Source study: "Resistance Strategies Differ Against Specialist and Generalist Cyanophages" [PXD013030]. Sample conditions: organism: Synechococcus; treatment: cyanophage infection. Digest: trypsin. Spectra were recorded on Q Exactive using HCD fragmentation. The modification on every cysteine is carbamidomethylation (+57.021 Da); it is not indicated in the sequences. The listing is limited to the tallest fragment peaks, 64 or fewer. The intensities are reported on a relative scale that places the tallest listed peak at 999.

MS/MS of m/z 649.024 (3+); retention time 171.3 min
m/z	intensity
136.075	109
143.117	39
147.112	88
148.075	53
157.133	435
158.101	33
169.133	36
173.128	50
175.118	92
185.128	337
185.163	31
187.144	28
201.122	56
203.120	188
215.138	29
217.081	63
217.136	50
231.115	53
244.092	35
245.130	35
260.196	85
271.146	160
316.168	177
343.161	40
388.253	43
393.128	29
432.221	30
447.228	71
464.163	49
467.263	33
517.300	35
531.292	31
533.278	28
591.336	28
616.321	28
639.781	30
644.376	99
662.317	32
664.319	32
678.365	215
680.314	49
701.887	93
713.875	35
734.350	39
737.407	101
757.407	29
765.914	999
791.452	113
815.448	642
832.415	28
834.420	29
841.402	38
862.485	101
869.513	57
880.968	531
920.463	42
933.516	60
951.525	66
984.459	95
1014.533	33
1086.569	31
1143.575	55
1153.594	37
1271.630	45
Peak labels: 147.11: y1; 260.20: y2; 388.25: y3; 517.30: y4; 869.51: y8; 644.38: y11^2; 701.89: y12^2; 737.41: y13^2; 765.91: y14^2; 815.45: y15^2; 880.97: y16^2; 185.13: b2; 316.17: b3; 757.41: y14-NH3^2; 157.13: a2; 203.12: int. MV-CO; 217.14: int. LM-CO; 231.12: int. MV; 244.09: int. GAD; 245.13: int. LM; 343.16: int. VGAD; 136.08: immonium Y
Potential peptides: {"ALMVGADVYRPAAIEQLK": 0.99}
Modifications: none
Molecular formula: C87H145N23O25S
Intensity explained: 66%
Observed mass: 1944.050 Da
Stretches of unproven order: A1-L2, V8-R10, P11-I14